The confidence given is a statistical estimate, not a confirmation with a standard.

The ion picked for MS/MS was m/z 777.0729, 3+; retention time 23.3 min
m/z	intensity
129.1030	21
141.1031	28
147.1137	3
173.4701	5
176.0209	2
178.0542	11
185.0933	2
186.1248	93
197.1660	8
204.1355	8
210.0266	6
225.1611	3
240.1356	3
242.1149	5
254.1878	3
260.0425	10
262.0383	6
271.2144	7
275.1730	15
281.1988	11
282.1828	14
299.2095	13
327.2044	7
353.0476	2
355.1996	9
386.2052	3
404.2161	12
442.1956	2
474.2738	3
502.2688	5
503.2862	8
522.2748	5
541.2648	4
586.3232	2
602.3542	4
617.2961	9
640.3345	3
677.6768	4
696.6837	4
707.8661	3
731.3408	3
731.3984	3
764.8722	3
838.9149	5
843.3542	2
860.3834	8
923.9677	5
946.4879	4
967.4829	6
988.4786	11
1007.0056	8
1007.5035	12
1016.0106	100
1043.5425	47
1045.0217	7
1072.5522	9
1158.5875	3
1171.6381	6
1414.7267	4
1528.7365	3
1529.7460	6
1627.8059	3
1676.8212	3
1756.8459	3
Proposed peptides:
- [+57.0215]-KLPSGIFDNEKPSQEVVEAGK (85%)
Molecular formula: C102H165N27O35
Neutral mass: 2328.197 Da
Identified fragments:
  129.10 y1-18
  141.10 b2-18^2
  147.11 y1
  185.09 internal PS
  186.12 b1
  204.14 y2
  242.11 internal PSG
  271.21 a2
  275.17 y3
  281.20 b2-18
  282.18 b2-17
  299.21 b2
  327.20 b6^2
  355.20 internal EKP
  386.21 y4-18
  404.22 y4
  442.20 internal PSQE
  502.27 internal PSGIF
  503.29 y5
  522.27 y10^2
  541.26 internal PSQEV
  586.32 y11^2
  602.35 y6
  617.30 internal PSGIFD
  640.33 internal PSQEVV
  677.68 y19^3
  707.87 y13^2
  731.40 y7
  838.91 y15^2
  923.97 y17^2
  946.49 y9
  967.48 y18^2
  1007.01 y19-18^2
  1007.50 y19-17^2
  1016.01 y19^2
  1043.54 y10
  1072.55 y20^2
  1158.59 b10
  1171.64 y11
  1414.73 y13
  1529.75 y14
  1676.82 y15

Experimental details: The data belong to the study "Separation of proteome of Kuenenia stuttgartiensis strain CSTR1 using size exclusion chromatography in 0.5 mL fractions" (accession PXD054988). Sample organism: Candidatus Kuenenia stuttgartensis. Recorded for this sample: run type: fraction series; strain: CSTR1; material: cell extract; extract: size exclusion fraction F3 (0.5 mL); fraction: F3. Digestion: trypsin. Instrument used: Orbitrap Fusion. Fragmentation used: HCD.